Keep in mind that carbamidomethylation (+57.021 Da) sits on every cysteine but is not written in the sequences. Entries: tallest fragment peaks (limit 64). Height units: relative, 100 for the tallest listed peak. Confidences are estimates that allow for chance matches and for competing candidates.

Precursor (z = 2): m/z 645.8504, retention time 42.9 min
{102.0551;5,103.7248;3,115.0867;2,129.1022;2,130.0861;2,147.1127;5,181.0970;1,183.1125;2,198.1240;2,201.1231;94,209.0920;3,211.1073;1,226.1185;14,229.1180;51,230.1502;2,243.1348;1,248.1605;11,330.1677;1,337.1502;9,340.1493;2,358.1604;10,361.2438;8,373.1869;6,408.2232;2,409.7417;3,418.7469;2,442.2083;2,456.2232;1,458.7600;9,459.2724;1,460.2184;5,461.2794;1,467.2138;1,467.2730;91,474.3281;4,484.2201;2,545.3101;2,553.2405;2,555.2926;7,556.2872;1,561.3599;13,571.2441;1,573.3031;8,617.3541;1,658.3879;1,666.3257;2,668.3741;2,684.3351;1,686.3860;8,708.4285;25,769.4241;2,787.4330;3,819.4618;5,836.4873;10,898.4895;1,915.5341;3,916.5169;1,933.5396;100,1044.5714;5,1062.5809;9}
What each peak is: 147.11 (y1) | 248.16 (y2) | 361.24 (y3) | 474.33 (y4) | 561.36 (y5) | 708.43 (y6) | 836.49 (y7) | 418.75 (y7 2+) | 933.54 (y8) | 467.27 (y8 2+) | 1062.58 (y9) | 229.12 (b2) | 358.16 (b3) | 129.10 (y1-H2O) | 130.09 (y1-NH3) | 230.15 (y2-H2O) | 819.46 (y7-NH3) | 409.74 (y7-H2O 2+) | 915.53 (y8-H2O) | 916.52 (y8-NH3) | 458.76 (y8-NH3 2+) | 1044.57 (y9-H2O) | 211.11 (b2-H2O) | 340.15 (b3-H2O) | 201.12 (a2) | 330.17 (a3) | 198.12 (internal-PQ-CO) | 226.12 (internal-PQ) | 243.13 (internal-LE) | 373.19 (internal-PQF) | 460.22 (internal-PQFS) | 461.28 (internal-FSII) | 573.30 (internal-PQFSI) | 686.39 (internal-PQFSII) | 102.06 (imm. E)
Putative peptide: DLEPQFSIITK
Reliability: firm, 99%
Chemical formula: C59H95N13O19
Monoisotopic mass: 1289.6867 Da
Mass error: -0.4 ppm
Intensity explained: 90%
Observed mass: 1289.686 Da

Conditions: Sample details: run type: standard; material: synthetic tryptic peptide pool. Fragment spectra were generated by HCD and measured on Orbitrap Fusion ETD. Origin: chemical peptide synthesis.